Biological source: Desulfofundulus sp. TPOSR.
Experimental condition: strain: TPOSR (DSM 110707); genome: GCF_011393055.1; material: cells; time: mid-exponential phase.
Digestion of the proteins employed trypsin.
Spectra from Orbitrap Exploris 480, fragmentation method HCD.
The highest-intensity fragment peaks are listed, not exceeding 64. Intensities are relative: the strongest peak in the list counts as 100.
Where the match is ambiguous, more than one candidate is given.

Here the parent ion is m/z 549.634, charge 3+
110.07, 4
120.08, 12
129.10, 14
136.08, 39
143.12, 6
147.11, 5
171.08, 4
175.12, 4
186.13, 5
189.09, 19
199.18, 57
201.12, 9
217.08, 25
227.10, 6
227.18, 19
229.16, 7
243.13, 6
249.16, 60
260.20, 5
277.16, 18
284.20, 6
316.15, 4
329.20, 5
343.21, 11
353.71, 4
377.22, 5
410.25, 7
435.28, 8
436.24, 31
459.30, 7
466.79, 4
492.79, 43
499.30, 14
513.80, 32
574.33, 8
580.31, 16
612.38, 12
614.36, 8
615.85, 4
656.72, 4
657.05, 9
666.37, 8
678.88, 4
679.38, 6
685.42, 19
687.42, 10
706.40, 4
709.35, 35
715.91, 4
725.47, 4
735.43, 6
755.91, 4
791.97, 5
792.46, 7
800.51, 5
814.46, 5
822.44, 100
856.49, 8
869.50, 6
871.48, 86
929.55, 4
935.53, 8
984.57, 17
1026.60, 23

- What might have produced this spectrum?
  SEVTGFPEILDGRVK - very high

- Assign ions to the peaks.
  imm F at 120.08, y1-H2O at 129.10, y1 at 147.11, a2 at 189.09, b2 at 217.08, y2-NH3 at 229.16, b3 at 316.15, y4 at 459.30, y9²⁺ at 513.80, y5 at 574.33, y11²⁺ at 615.85, y12²⁺ at 666.37, y6 at 687.42, y13²⁺ at 715.91, y7 at 800.51, y8 at 929.55, y9 at 1026.60

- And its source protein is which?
  Bifunctional purine biosynthesis protein PurH (purH, A0A1M6IV41, Desulfofundulus thermosubterraneus), residues 48 to 62.

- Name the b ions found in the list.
  b2 and b3.